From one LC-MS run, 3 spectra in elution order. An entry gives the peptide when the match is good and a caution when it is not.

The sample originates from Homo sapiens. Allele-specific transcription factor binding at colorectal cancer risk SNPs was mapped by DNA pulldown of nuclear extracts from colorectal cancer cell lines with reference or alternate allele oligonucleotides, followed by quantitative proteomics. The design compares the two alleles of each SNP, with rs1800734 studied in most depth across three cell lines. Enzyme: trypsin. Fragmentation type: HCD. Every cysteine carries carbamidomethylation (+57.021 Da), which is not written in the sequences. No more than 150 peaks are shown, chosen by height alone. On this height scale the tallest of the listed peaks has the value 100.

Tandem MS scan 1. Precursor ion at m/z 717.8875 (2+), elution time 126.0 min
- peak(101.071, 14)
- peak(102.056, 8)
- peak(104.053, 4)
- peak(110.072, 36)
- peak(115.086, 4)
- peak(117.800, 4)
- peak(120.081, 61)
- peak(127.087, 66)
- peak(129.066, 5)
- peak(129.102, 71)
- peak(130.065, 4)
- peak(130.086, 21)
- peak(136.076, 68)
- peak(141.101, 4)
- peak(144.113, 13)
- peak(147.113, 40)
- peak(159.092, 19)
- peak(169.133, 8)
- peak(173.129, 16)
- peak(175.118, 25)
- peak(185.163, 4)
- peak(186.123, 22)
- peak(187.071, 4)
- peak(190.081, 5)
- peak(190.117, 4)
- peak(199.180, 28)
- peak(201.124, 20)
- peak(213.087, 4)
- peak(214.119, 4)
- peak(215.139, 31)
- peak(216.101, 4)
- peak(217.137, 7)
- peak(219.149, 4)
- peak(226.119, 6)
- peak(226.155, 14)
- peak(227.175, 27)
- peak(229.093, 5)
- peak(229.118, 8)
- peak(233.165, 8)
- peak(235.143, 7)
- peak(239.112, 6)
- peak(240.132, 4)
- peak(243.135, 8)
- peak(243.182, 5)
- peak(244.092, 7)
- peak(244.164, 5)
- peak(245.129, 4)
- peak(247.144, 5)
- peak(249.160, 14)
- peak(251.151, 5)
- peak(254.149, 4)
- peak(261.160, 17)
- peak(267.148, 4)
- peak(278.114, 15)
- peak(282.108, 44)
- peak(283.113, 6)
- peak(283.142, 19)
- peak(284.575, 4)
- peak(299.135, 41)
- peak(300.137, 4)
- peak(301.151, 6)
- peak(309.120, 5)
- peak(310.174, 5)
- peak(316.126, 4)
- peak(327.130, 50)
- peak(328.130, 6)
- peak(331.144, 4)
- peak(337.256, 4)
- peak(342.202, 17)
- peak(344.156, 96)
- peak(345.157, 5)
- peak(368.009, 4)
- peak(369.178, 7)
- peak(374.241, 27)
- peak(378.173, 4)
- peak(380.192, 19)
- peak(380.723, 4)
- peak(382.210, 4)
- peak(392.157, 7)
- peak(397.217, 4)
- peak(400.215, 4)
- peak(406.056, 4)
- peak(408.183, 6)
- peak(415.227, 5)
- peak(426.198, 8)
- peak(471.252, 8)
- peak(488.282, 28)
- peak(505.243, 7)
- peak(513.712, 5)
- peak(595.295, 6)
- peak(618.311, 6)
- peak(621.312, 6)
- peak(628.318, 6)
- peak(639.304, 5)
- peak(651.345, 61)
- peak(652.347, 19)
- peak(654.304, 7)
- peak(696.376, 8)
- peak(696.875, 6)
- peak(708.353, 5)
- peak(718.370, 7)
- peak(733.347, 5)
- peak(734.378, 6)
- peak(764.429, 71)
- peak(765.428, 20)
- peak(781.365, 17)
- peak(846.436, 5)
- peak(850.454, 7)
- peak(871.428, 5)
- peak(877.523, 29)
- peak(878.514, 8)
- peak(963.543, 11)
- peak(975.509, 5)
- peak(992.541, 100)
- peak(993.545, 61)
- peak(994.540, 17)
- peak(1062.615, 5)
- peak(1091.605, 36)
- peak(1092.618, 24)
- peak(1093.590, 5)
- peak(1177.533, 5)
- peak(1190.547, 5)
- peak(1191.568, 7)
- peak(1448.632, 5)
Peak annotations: 992.541 -> y8, 344.156 -> b3, 764.429 -> y6, 129.102 -> y1-H2O, 136.076 -> immonium Y, 651.345 -> y5, 993.545 -> y8 isotope, 327.130 -> b3-NH3, 147.113 -> y1, 1091.605 -> y9, 488.282 -> y4, 374.241 -> y3, 130.086 -> y1-NH3, 765.428 -> y6 isotope, 652.347 -> y5 isotope, 342.202 -> int. DIL, 471.252 -> y4-NH3, 426.198 -> b4-NH3, 392.157 -> int. YNN, 505.243 -> int. LYNN, 654.304 -> b6-NH3, 328.130 -> b3-NH3 isotope, 345.157 -> b3 isotope, 975.509 -> y8-NH3
Sequences that fit:
1. [Carbamyl]-GDKVDILYNNIK - near certain, 98%
Mods: carbamylation on the N-terminus

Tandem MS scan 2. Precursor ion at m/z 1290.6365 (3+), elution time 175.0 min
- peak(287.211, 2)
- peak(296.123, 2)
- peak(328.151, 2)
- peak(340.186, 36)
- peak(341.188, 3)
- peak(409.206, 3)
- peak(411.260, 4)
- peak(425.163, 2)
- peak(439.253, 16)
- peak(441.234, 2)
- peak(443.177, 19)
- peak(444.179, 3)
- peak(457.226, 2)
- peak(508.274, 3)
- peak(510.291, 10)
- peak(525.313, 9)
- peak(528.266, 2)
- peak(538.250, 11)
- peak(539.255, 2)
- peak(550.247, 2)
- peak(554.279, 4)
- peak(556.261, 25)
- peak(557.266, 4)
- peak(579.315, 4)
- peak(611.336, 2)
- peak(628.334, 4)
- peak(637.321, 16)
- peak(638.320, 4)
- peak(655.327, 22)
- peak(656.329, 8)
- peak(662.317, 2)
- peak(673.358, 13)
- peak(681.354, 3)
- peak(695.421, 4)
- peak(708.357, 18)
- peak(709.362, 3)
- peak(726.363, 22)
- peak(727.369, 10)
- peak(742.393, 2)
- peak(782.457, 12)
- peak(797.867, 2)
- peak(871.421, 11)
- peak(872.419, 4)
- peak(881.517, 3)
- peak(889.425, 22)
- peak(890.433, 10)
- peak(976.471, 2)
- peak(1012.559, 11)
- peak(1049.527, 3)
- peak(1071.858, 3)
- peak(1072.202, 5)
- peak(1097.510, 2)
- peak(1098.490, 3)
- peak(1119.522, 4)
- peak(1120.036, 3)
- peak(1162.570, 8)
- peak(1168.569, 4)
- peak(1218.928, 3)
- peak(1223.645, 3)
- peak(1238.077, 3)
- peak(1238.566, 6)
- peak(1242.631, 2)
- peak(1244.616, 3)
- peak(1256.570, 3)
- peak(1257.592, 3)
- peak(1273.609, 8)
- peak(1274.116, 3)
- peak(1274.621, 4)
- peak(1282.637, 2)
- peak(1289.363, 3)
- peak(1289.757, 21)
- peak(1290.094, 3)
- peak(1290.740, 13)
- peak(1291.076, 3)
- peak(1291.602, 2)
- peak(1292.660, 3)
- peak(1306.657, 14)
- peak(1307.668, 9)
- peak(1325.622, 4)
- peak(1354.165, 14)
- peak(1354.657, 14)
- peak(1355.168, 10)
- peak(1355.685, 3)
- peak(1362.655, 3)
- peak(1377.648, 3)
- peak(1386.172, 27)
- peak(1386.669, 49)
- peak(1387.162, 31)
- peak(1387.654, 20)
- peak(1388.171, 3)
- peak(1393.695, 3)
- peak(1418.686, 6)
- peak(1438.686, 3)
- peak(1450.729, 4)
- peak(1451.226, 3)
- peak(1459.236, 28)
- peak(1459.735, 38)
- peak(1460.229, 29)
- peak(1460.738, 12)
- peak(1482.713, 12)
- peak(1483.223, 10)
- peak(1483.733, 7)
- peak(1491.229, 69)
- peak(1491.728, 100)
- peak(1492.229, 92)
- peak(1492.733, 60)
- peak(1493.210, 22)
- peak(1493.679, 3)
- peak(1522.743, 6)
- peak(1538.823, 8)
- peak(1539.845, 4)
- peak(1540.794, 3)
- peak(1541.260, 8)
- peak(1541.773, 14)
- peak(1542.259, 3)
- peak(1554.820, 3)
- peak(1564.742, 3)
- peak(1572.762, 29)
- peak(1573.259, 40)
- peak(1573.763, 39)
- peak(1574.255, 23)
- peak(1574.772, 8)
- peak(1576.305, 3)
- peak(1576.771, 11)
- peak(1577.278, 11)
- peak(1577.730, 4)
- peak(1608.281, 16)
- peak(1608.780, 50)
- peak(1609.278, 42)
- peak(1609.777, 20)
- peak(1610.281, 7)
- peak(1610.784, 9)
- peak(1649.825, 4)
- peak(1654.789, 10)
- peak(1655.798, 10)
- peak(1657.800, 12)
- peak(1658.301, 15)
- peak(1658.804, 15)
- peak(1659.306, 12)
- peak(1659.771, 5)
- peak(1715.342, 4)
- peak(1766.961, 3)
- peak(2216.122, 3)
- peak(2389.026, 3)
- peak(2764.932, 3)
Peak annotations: 1491.728 -> y29^2+ isotope, 1492.229 -> y29^2+ 2nd isotope, 1491.229 -> y29^2+, 1492.733 -> y29^2+ 3rd isotope, 1608.780 -> y31^2+ isotope, 1386.669 -> y27^2+ isotope, 1609.278 -> y31^2+ 2nd isotope, 1573.259 -> y30^2+ isotope, 1573.763 -> y30^2+ 2nd isotope, 1459.735 -> y29-CH4SO^2+ isotope, 340.186 -> int. PEL, 1387.162 -> y27^2+ 2nd isotope, 1460.229 -> y29-CH4SO^2+ 2nd isotope, 1572.762 -> y30^2+, 1459.236 -> y29-CH4SO^2+, 1386.172 -> y27^2+, 556.261 -> b5, 1574.255 -> y30^2+ 3rd isotope, 726.363 -> b7, 889.425 -> b8, 655.327 -> b6, 1609.777 -> y31^2+ 3rd isotope, 1387.654 -> y27^2+ 3rd isotope, 443.177 -> b4, 708.357 -> b7-H2O, 637.321 -> b6-H2O, 1608.281 -> y31^2+, 439.253 -> int. PELV, 1658.301 -> y32^2+ isotope, 1658.804 -> y32^2+ 2nd isotope, 1306.657 -> b12-H2O, 1354.657 -> y27-CH4SO^2+ isotope, 1354.165 -> y27-CH4SO^2+, 673.358 -> int. PELVAY, 1657.800 -> y32^2+, 782.457 -> y7, 1659.306 -> y32^2+ 3rd isotope, 1460.738 -> y29-CH4SO^2+ 3rd isotope, 1482.713 -> y29-NH3^2+, 1012.559 -> y9, 871.421 -> b8-H2O, 538.250 -> b5-H2O, 510.291 -> int. PELVA, 1483.223 -> y29-NH3^2+ isotope, 890.433 -> b8 isotope, 727.369 -> b7 isotope, 1355.168 -> y27-CH4SO^2+ 2nd isotope, 525.313 -> y4, 1307.668 -> b12-H2O isotope, 656.329 -> b6 isotope, 1538.823 -> y15, 1273.609 -> y25^2+, 1483.733 -> y29-NH3^2+ 2nd isotope, 557.266 -> b5 isotope, 638.320 -> b6-H2O isotope, 1274.621 -> y25^2+ 2nd isotope, 872.419 -> b8-H2O isotope, 695.421 -> y6, 1377.648 -> y27-NH3^2+, 444.179 -> b4 isotope, 341.188 -> int. PEL isotope, 881.517 -> y8, 1238.077 -> y24^2+, 1274.116 -> y25^2+ isotope, 709.362 -> b7-H2O isotope, 539.255 -> b5-H2O isotope, 528.266 -> a5, 441.234 -> int. TPEL, 425.163 -> b4-H2O, 328.151 -> int. TPE, 296.123 -> b3-H2O
Sequences that fit:
1. DTPELVAYPLPQASSSYM[Oxidation]HGGNPSGSVVMVSGLHQLK - very likely, 85%
Mods: oxidation on M18

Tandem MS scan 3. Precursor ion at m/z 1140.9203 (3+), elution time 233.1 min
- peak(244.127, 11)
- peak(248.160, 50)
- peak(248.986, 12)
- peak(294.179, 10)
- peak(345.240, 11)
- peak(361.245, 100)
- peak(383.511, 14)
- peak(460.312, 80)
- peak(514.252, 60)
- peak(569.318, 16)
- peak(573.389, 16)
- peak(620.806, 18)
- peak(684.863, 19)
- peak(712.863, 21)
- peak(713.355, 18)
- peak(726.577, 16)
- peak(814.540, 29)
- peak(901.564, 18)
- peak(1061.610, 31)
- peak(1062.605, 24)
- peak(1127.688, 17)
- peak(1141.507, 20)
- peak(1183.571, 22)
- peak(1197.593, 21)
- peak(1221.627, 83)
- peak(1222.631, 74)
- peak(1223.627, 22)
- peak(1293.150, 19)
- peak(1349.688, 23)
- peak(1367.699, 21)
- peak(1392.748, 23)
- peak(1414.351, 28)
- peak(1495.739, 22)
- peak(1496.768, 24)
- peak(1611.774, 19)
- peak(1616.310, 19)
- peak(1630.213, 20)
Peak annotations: 361.245 -> y3, 1221.627 -> y11, 460.312 -> y4, 1222.631 -> y11 isotope, 514.252 -> int. PITSD, 248.160 -> y2, 1061.610 -> y10, 814.540 -> y8, 1062.605 -> y10 isotope, 1349.688 -> b14-H2O, 1392.748 -> y12, 1223.627 -> y11 2nd isotope, 1495.739 -> b16, 1367.699 -> b14, 1197.593 -> b12, 901.564 -> y9, 573.389 -> y5, 244.127 -> int. ATA
Sequences that fit:
1. LAPITSDPTEATAVGAVEASFK[Carbamyl]CCSGAIIVLTK - likely, 80%
2. [Carbamyl]-LAPITSDPTEATAVGAVEASFKCCSGAIIVLTK - long shot, 10%